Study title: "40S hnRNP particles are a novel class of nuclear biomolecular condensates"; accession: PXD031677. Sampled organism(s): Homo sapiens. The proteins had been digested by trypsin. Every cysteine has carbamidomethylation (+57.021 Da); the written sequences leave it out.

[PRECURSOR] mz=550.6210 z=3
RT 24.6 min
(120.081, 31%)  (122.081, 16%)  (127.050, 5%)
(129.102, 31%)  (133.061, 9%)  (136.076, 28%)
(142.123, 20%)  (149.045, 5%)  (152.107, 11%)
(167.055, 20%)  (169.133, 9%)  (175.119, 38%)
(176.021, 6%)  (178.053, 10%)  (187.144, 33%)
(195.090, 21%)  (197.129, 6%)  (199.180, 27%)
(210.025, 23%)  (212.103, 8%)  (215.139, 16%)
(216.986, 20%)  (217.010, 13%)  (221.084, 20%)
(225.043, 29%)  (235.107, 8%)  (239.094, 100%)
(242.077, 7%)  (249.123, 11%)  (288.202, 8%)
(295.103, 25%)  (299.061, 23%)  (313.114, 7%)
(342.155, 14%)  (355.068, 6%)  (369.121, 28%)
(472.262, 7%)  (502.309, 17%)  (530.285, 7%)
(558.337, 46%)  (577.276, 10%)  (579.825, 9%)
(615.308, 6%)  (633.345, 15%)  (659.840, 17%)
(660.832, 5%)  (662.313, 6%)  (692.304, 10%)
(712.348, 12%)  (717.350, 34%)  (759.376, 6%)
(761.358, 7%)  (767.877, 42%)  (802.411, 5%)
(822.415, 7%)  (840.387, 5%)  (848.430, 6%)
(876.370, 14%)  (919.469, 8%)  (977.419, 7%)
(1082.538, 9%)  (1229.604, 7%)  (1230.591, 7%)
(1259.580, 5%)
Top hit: IIGHFYASQMAQRK, good
Mods: none
Mass error: -5.8 ppm
Bond coverage: 7 of 13
Taxon: Homo sapiens
Measured neutral mass: 1648.841 Da
Residues the ladder does not order: G3-H4, S8-Q9, A11-K14
Matched peaks: 129.10 (y1-18), 120.08 (imm. F), 136.08 (imm. Y), 199.18 (a2), 502.31 (y4), 633.35 (y5), 712.35 (y12^2), 1082.54 (y9), 919.47 (y8), 1229.60 (y10), 848.43 (y7), 615.31 (y10^2), 802.41 (b7)